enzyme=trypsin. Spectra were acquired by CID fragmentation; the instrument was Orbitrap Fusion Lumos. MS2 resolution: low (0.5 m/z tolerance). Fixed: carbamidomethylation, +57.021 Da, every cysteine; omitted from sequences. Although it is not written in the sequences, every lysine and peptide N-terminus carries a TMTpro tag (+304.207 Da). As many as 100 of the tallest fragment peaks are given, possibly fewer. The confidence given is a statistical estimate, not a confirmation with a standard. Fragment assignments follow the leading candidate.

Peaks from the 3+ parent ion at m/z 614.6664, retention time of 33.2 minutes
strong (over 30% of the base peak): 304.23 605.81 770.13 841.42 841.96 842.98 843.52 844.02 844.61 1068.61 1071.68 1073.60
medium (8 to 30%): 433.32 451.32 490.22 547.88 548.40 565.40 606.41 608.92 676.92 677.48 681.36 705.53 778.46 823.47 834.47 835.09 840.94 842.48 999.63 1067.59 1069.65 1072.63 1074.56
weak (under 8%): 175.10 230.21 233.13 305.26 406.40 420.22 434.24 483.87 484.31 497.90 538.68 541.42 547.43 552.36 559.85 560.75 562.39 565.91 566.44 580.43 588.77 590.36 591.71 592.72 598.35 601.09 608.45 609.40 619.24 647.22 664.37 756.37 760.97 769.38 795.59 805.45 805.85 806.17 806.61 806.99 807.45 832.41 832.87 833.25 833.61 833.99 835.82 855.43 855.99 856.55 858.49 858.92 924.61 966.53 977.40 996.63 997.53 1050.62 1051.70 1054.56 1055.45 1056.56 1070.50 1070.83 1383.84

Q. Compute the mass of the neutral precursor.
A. That works out to 1840.977 Da: (m/z − 1.00728) × 3.

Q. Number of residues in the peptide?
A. 10 residues.

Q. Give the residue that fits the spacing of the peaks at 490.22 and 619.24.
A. Difference 129.02, in line with glutamate (E) (residue mass 129.04).

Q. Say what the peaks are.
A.
b8++	770.13
y2+	304.23
b9++	834.47
b6++	676.92
y9++ or b7++	705.53
y4+	490.22
p-H2O+++	608.92
b1+ or y3+	433.32
b4++	547.88
y5+	619.24
y8+	977.40
y1+	175.10
b3+	966.53

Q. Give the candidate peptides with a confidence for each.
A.
  QKTQEEGEER (99%)

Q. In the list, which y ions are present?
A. y1, y2, y4, y5 and y8.

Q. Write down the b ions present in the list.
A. b3, b4, b6, b8 and b9.

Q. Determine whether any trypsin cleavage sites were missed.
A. Total missed: 1 (after K2).

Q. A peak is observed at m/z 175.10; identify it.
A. That peak, m/z 175.10, is y1+: the last residue (R), charge 1+.